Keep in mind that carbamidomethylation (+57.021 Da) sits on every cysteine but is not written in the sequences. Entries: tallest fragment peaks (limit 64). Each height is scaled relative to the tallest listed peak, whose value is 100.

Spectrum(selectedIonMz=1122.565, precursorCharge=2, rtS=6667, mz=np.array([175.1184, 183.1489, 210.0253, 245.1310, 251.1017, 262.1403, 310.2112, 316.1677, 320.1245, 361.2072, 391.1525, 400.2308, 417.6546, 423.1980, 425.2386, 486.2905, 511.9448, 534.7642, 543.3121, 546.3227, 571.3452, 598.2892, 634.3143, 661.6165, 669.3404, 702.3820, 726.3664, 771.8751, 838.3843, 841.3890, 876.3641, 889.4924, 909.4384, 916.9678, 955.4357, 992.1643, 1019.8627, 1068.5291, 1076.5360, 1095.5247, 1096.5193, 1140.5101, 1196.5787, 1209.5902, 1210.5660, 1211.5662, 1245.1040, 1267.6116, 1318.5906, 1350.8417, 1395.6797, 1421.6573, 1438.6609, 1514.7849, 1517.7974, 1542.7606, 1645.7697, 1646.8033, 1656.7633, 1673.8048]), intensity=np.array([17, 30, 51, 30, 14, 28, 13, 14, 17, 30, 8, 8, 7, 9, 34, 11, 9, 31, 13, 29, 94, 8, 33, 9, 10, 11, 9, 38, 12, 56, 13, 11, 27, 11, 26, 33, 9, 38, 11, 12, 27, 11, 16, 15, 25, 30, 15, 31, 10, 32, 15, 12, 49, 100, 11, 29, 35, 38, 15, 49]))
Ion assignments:
- y5+, 571.3452
- b7+, 841.3890
- b14+, 1673.8048
- b9+, 1068.5291
- b13++, 771.8751
- internal-PLVD, 425.2386
- b11++, 634.3143
- b11+, 1267.6116
- b9++, 534.7642
- y3+, 361.2072
- b13+, 1542.7606
- y2+, 262.1403
- y16++, 909.4384
- b8+, 955.4357
- b10+, 1196.5787
- b12+, 1395.6797
- b14-NH3+, 1656.7633
- internal-PLV, 310.2112
- y6+, 702.3820
- b6+, 726.3664
ID: [Carbamyl]-QVRPMADNLQAQFMPLVDK (75%); anything else (25%)

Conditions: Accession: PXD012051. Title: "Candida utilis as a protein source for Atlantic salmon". Taxon: Salmo salar. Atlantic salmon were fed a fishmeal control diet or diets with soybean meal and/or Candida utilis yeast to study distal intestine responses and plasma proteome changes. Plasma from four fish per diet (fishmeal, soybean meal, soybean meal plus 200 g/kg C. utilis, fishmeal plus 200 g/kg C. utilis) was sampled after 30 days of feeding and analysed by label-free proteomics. Conditions of this sample: material: blood plasma. The sample was digested using trypsin. The peptides were measured on Q Exactive.